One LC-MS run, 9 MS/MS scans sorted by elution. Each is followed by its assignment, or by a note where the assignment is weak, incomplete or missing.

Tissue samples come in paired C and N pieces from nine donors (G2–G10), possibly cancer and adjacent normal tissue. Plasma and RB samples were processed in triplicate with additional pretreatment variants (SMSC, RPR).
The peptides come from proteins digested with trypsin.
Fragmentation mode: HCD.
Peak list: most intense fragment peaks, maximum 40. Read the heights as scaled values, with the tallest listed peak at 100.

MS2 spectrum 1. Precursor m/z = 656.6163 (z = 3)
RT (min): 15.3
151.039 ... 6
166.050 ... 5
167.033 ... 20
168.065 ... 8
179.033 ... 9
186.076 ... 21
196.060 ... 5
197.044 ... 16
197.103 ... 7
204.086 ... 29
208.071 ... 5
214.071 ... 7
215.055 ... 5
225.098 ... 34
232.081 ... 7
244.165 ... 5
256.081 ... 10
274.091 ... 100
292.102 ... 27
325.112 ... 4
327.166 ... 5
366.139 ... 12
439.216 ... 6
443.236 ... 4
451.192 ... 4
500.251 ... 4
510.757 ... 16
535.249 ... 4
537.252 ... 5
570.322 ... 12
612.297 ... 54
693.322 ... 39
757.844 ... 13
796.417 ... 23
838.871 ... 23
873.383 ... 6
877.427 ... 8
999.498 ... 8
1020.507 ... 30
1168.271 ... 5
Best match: unidentified

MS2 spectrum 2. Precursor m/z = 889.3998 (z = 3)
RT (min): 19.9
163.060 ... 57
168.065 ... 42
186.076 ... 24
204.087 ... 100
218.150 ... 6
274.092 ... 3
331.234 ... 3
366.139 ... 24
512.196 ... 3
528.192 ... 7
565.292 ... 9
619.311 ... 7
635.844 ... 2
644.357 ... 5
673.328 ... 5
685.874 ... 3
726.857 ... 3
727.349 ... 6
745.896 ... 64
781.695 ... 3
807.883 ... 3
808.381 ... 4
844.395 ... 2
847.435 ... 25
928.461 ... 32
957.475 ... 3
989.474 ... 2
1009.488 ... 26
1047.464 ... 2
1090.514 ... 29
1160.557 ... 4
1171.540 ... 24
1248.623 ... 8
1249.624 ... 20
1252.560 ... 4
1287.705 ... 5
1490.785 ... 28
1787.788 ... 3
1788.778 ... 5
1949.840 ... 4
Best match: YQNHSTIIIAK with an N-glycan of about 1378 Da, composition not settled [0.90]
Assignments:
163.060 ... 57 = unknown
168.065 ... 42 = HexNAc-2H2O
186.076 ... 24 = HexNAc-H2O
204.087 ... 100 = HexNAc
218.150 ... 6 = y2
274.092 ... 3 = unknown
331.234 ... 3 = y3
366.139 ... 24 = HexHexNAc
512.196 ... 3 = unknown
528.192 ... 7 = Hex2HexNAc
565.292 ... 9 = Y2^3
619.311 ... 7 = Y3^3
635.844 ... 2 = unknown
644.357 ... 5 = Y0^2
673.328 ... 5 = Y4^3
685.874 ... 3 = unknown
726.857 ... 3 = unknown
727.349 ... 6 = Y5^3
745.896 ... 64 = Y1^2
781.695 ... 3 = unknown
807.883 ... 3 = unknown
808.381 ... 4 = unknown
844.395 ... 2 = b7
847.435 ... 25 = Y2^2
928.461 ... 32 = Y3^2
957.475 ... 3 = b8
989.474 ... 2 = unknown
1009.488 ... 26 = Y4^2
1047.464 ... 2 = unknown
1090.514 ... 29 = Y5^2
1160.557 ... 4 = unknown
1171.540 ... 24 = unknown
1248.623 ... 8 = unknown
1249.624 ... 20 = unknown
1252.560 ... 4 = unknown
1287.705 ... 5 = Y0
1490.785 ... 28 = Y1
1787.788 ... 3 = unknown
1788.778 ... 5 = unknown
1949.840 ... 4 = unknown

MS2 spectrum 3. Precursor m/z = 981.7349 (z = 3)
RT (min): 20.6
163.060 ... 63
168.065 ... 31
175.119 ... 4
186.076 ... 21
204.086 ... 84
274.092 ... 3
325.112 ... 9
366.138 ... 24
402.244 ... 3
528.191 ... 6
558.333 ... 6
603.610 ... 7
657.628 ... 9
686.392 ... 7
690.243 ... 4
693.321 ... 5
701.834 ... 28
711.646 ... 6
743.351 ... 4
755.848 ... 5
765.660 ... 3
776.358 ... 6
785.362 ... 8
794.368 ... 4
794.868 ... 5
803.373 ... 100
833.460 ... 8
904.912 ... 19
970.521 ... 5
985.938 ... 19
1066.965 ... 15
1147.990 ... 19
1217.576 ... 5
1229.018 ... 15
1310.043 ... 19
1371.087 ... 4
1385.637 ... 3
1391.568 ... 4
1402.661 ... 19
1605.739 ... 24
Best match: NASC[Carbamidomethyl]HFQGVINR carrying about 1541 Da of N-glycan of unsettled composition [0.90]
Assignments:
163.060 ... 63 = unknown
168.065 ... 31 = HexNAc-2H2O
175.119 ... 4 = y1
186.076 ... 21 = HexNAc-H2O
204.086 ... 84 = HexNAc
274.092 ... 3 = unknown
325.112 ... 9 = unknown
366.138 ... 24 = HexHexNAc
402.244 ... 3 = y3
528.191 ... 6 = Hex2HexNAc
558.333 ... 6 = y5
603.610 ... 7 = Y2^3
657.628 ... 9 = Y3^3
686.392 ... 7 = y6
690.243 ... 4 = unknown
693.321 ... 5 = unknown
701.834 ... 28 = Y0^2
711.646 ... 6 = Y4^3
743.351 ... 4 = unknown
755.848 ... 5 = unknown
765.660 ... 3 = Y5^3
776.358 ... 6 = unknown
785.362 ... 8 = unknown
794.368 ... 4 = unknown
794.868 ... 5 = unknown
803.373 ... 100 = Y1^2
833.460 ... 8 = y7
904.912 ... 19 = Y2^2
970.521 ... 5 = y8
985.938 ... 19 = Y3^2
1066.965 ... 15 = Y4^2
1147.990 ... 19 = Y5^2
1217.576 ... 5 = y10
1229.018 ... 15 = unknown
1310.043 ... 19 = unknown
1371.087 ... 4 = unknown
1385.637 ... 3 = unknown
1391.568 ... 4 = unknown
1402.661 ... 19 = Y0
1605.739 ... 24 = Y1

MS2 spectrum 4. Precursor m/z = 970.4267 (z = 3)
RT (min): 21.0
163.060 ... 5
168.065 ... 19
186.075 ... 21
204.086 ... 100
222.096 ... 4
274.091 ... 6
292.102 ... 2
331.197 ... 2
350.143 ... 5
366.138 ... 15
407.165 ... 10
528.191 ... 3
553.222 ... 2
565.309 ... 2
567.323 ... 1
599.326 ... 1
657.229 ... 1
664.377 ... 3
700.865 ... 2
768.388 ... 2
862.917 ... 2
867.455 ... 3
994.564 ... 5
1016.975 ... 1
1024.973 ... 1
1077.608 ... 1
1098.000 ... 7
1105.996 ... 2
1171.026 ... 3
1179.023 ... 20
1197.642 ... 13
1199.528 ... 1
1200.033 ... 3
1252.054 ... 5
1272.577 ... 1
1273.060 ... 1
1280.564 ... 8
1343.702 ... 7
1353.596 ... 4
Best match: NVTLHVPSK carrying about 1915 Da of N-glycan of unsettled composition [0.90]
Assignments:
163.060 ... 5 = unknown
168.065 ... 19 = HexNAc-2H2O
186.075 ... 21 = HexNAc-H2O
204.086 ... 100 = HexNAc
222.096 ... 4 = unknown
274.091 ... 6 = unknown
292.102 ... 2 = unknown
331.197 ... 2 = y3
350.143 ... 5 = unknown
366.138 ... 15 = HexHexNAc
407.165 ... 10 = unknown
528.191 ... 3 = Hex2HexNAc
553.222 ... 2 = unknown
565.309 ... 2 = b5
567.323 ... 1 = y5
599.326 ... 1 = Y1^2
657.229 ... 1 = unknown
664.377 ... 3 = b6
700.865 ... 2 = Y2^2
768.388 ... 2 = unknown
862.917 ... 2 = Y4^2
867.455 ... 3 = unknown
994.564 ... 5 = Y0
1016.975 ... 1 = unknown
1024.973 ... 1 = unknown
1077.608 ... 1 = unknown
1098.000 ... 7 = unknown
1105.996 ... 2 = unknown
1171.026 ... 3 = unknown
1179.023 ... 20 = unknown
1197.642 ... 13 = Y1
1199.528 ... 1 = unknown
1200.033 ... 3 = unknown
1252.054 ... 5 = unknown
1272.577 ... 1 = unknown
1273.060 ... 1 = unknown
1280.564 ... 8 = unknown
1343.702 ... 7 = Y1+Fuc
1353.596 ... 4 = unknown

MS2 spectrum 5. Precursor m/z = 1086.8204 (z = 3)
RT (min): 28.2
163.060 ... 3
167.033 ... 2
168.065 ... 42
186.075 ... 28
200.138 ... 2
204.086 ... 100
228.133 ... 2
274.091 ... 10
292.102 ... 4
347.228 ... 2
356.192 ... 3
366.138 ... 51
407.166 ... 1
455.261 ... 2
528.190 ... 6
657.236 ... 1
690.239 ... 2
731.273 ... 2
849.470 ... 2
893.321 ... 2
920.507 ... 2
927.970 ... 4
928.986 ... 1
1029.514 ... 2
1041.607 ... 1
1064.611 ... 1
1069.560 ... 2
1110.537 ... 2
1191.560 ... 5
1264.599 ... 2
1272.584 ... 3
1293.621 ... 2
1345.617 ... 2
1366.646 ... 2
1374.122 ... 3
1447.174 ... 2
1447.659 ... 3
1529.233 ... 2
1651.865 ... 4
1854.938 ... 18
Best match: NLQVYNATSNSLTVK plus an N-glycan near 1607 Da; its composition is open [0.90]
Assignments:
163.060 ... 3 = unknown
167.033 ... 2 = unknown
168.065 ... 42 = HexNAc-2H2O
186.075 ... 28 = HexNAc-H2O
200.138 ... 2 = a2
204.086 ... 100 = HexNAc
228.133 ... 2 = b2
274.091 ... 10 = unknown
292.102 ... 4 = unknown
347.228 ... 2 = y3
356.192 ... 3 = b3
366.138 ... 51 = HexHexNAc
407.166 ... 1 = unknown
455.261 ... 2 = b4
528.190 ... 6 = Hex2HexNAc
657.236 ... 1 = unknown
690.239 ... 2 = unknown
731.273 ... 2 = unknown
849.470 ... 2 = y8
893.321 ... 2 = unknown
920.507 ... 2 = y9
927.970 ... 4 = Y1^2
928.986 ... 1 = unknown
1029.514 ... 2 = Y2^2
1041.607 ... 1 = unknown
1064.611 ... 1 = unknown
1069.560 ... 2 = unknown
1110.537 ... 2 = Y3^2
1191.560 ... 5 = Y4^2
1264.599 ... 2 = unknown
1272.584 ... 3 = Y5^2
1293.621 ... 2 = unknown
1345.617 ... 2 = unknown
1366.646 ... 2 = unknown
1374.122 ... 3 = unknown
1447.174 ... 2 = unknown
1447.659 ... 3 = unknown
1529.233 ... 2 = unknown
1651.865 ... 4 = Y0
1854.938 ... 18 = Y1

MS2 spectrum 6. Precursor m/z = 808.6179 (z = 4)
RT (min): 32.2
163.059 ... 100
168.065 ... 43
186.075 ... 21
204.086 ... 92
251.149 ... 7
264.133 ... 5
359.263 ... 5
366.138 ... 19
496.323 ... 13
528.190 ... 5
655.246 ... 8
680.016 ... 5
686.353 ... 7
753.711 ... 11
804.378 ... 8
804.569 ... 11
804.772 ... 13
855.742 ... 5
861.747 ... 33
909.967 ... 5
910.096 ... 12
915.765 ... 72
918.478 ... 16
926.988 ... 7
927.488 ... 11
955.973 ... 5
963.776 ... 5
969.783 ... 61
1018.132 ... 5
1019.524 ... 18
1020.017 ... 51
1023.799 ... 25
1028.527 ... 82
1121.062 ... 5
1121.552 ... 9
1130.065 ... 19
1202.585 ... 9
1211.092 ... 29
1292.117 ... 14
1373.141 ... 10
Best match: unknown

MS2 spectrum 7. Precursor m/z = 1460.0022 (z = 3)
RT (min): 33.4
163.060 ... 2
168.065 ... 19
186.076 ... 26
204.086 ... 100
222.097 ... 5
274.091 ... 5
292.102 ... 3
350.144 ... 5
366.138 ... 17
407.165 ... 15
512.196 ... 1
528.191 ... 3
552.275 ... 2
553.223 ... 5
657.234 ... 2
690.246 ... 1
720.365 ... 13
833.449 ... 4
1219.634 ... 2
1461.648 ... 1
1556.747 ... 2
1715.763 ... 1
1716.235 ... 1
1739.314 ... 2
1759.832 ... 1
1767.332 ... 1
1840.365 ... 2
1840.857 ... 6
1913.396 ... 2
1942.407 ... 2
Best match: unassigned

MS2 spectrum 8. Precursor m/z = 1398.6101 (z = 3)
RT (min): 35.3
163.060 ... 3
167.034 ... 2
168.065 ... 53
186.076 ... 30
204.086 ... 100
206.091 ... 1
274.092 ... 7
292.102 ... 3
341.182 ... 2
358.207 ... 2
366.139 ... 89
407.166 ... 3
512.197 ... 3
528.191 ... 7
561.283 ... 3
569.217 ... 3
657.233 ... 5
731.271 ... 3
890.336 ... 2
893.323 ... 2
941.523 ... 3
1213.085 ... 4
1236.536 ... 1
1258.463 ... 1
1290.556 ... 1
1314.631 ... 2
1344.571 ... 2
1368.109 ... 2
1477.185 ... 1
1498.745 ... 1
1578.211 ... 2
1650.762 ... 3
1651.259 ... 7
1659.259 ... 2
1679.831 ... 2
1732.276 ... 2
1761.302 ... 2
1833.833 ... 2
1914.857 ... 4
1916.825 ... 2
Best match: not identified

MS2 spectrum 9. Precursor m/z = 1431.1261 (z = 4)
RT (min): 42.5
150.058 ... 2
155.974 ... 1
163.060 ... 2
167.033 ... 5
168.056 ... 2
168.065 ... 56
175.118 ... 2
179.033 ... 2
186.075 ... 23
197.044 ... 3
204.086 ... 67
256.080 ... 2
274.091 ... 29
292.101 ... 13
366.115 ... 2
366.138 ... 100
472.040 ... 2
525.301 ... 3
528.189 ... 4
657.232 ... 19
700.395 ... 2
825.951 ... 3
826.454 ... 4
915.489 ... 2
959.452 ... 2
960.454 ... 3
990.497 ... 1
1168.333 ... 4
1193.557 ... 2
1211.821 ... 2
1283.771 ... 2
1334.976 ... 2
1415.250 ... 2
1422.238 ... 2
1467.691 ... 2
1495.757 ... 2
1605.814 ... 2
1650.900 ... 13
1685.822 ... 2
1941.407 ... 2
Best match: not identified